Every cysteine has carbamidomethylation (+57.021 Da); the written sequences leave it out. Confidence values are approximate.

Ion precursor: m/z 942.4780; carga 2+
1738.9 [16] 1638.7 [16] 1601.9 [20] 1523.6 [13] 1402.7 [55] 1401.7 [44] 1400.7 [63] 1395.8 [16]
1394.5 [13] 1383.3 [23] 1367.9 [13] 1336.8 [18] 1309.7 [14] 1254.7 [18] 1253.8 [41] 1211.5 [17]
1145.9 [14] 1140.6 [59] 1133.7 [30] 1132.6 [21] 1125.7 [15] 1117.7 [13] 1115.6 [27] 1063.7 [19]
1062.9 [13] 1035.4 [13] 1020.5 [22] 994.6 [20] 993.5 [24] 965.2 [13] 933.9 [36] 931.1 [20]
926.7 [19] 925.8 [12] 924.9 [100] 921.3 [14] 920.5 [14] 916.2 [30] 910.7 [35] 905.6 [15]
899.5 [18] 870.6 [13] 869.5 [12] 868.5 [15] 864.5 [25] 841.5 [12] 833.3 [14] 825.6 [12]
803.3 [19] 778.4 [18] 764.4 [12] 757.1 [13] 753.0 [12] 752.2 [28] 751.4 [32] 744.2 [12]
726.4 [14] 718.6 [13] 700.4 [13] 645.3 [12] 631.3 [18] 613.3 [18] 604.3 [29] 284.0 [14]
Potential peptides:
* SPVSIFIM(+15.99)ELFNEDVK | 0.99
Modified residues: oxidation on M8; Chemical formula: C86H134N18O27S; Matched intensity: 38%; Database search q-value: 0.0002; Source protein: glucan endo-1,3-beta-D-glucosidase (KP509_07G000900, A0A8T2UHS4); Residues: 321-336; Protein's organism: Ceratopteris richardii; Precursor neutral mass: 1882.941 Da; Residues whose order the peaks leave open: S1-I5, N12-E13, V15-K16
Fragment ions:
- 1400.7: y11
- 1140.6: y9
- 1401.7: y11 13C
- 1253.8: y10
- 933.9: p-H2O(2+)
- 751.4: y6
- 1133.7: b10
- 604.3: y5
- 1115.6: b10-H2O
- 864.5: y7
- 993.5: y8
- 1020.5: b9
- 613.3: b6-H2O
- 631.3: b6
- 1254.7: y10 13C
- 1638.7: b14
- 726.4: b7-H2O
- 1523.6: b13

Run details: Sample: Ceratopteris richardii. Sample conditions: run type: fraction series; material: frond extract; extract: native extract, size exclusion chromatography. Digestion enzyme: trypsin. Measured on Orbitrap Fusion. The fragment scans are low resolution (about ±0.5 m/z).